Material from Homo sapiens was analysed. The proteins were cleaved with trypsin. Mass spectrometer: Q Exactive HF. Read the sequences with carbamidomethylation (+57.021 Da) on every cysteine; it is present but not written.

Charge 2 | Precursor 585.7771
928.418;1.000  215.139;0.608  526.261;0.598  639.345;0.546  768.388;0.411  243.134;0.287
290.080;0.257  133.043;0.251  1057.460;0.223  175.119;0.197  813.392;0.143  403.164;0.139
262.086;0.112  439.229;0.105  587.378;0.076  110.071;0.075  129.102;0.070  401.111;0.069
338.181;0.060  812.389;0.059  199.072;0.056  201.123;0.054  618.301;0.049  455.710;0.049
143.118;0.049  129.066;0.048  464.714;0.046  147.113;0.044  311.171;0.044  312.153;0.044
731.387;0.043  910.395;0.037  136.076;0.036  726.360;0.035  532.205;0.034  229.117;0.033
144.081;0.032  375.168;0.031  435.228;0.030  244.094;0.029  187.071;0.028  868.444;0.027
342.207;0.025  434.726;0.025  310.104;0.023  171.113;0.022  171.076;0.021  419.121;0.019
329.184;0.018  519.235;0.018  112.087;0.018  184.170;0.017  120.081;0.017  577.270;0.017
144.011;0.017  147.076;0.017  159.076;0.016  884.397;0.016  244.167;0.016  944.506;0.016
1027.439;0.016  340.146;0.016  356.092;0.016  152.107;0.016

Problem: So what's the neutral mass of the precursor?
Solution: The expression (m/z − 1.00728) × 2 evaluates to 1169.540 Da.

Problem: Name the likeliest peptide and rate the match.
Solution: LECEISTYR
Assignment confidence: firm, 99%

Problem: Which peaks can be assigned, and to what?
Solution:
928.42: y7
215.14: a2
526.26: y4
639.35: y5
768.39: y6
243.13: b2
290.08: int EC
133.04: immonium C(cam)
1057.46: y8
175.12: y1
403.16: b3
262.09: int EC-CO
439.23: y3
401.11: int ECE-H2O
338.18: y2
201.12: int IS
455.71: y7-H2O^2
464.71: y7^2
311.17: y5-H2O^2
136.08: immonium Y
532.21: b4
375.17: a3
419.12: int ECE
112.09: immonium R-NH3

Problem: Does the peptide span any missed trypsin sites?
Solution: Zero missed sites.

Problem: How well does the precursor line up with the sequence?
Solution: Error in ppm: +0.8 (calculated m/z 585.7766).